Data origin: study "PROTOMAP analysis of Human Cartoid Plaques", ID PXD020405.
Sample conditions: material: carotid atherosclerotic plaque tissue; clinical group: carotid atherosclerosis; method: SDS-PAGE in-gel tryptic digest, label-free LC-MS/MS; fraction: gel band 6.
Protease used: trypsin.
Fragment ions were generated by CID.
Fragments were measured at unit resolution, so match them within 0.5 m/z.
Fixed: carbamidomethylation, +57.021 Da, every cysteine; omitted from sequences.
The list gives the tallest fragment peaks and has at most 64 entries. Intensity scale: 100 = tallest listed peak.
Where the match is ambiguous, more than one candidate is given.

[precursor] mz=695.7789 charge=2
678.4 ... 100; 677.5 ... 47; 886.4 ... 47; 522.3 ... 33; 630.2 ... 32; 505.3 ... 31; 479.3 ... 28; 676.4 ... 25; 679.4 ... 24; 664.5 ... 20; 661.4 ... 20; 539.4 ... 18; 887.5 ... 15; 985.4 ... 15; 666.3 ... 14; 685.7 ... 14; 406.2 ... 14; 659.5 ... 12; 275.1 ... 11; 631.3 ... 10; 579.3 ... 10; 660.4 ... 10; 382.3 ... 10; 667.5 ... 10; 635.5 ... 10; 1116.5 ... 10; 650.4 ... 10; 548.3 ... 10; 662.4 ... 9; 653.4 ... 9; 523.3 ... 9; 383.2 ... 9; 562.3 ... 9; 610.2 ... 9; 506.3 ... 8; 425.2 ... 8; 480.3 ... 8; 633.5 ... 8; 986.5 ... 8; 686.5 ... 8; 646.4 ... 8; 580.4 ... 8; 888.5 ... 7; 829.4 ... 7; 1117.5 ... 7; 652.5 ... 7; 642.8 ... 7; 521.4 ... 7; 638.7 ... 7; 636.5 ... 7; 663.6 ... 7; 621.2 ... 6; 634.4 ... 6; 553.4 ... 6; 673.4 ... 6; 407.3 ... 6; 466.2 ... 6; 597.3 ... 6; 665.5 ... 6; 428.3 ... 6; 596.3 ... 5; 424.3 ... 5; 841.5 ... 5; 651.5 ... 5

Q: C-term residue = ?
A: That is arginine (R).

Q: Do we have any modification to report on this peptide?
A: Yes, it bears oxidation on M8.

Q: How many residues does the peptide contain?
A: Residues: 12.

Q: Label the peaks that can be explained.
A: 666.3: y6 | 829.4: y7 +Y | 886.4: y8 +G | 985.4: y9 +V | 1116.5: y10 +M | 275.1: b2 +NC | 406.2: b3 +M | 505.3: b4 +V | 562.3: b5 +G | 506.3: b4 isotope | 887.5: y8 isotope | 986.5: y9 isotope | 1117.5: y10 isotope

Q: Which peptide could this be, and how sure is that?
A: NCMVGYDM[Oxidation]GATR 0.99

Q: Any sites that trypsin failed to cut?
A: No missed sites.